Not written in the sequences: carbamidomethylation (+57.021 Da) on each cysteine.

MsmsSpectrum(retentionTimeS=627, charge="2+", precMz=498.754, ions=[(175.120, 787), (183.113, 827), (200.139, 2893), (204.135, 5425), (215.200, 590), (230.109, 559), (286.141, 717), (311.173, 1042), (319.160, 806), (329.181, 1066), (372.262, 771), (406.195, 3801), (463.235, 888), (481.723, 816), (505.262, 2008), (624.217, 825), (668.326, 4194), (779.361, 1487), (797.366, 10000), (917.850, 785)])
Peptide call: AKEYVSDGK
Assignment confidence: 99%
Also possible: none close
PTMs: none
Matched intensity: 85%
Bond coverage: 7 of 8
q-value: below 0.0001
Source protein: mannose-1-phosphate guanylyltransferase (xanB, O66852)
Location: 182-190
Species: Aquifex aeolicus
Peak assignments:
204.135 y2 +GK
319.160 y3 +D
406.195 y4 +S
505.262 y5 +V
668.326 y6 +Y
797.366 y7 +E
463.235 y8 2+ +K
200.139 b2 +AK
329.181 b3 +E
779.361 y7-H2O
183.113 b2-NH3
311.173 b3-H2O

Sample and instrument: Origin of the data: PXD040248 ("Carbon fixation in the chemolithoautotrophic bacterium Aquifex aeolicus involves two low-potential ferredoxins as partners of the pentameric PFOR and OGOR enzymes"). Organism(s): Aquifex aeolicus. Experimental condition: strain: VF5; material: cells; medium: SME mineral medium with H2/CO2 and thiosulfate; time: late exponential phase; extract: soluble fraction. Protease used: trypsin. Note that the data were acquired on Q Exactive with HCD fragmentation.